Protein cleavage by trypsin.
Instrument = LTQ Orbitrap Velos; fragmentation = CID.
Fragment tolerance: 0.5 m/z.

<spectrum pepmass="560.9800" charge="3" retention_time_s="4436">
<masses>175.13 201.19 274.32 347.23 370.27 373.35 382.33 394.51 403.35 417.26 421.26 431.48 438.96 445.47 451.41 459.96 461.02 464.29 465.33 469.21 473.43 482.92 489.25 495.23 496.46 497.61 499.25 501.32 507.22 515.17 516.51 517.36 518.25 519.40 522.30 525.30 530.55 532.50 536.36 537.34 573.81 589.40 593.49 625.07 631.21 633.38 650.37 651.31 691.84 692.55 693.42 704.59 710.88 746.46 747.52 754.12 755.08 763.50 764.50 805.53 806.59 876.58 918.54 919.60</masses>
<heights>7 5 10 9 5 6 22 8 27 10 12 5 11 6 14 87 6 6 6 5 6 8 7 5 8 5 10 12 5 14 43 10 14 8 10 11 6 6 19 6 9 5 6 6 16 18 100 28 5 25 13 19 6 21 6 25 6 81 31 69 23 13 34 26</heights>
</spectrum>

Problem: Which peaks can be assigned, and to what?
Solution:
y1 +R: 175.13
y3 +TP: 373.35
y4 +K(itraq8): 805.53
y4^2: 403.35
y5 +I: 918.54
y5^2: 459.96
y6^2 +L: 516.51
b5: 650.37
b6 +L: 763.50
b6^2: 382.33
b7 +I: 876.58
b7^2: 438.96
b10^2 +K(itraq8)TP: 754.12
b5 iso1: 651.31
b6 iso1: 764.50
y4 iso1: 806.59
y5 iso1: 919.60

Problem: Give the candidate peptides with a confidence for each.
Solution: (ac)-MEFAELIK(itraq8)TPR - 95%

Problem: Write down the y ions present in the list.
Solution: y1, y3, y4, y5 and y6.

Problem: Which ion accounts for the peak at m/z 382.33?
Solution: The peak at m/z 382.33 belongs to b6^2, i.e. the first 6 residues (MEFAEL), charge 2+.

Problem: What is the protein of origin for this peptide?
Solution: Myotubularin-related protein 9 (Mtmr9, A6K6G4, Rattus norvegicus), residues 1 to 11.

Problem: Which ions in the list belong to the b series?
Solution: b5, b6, b7 and b10.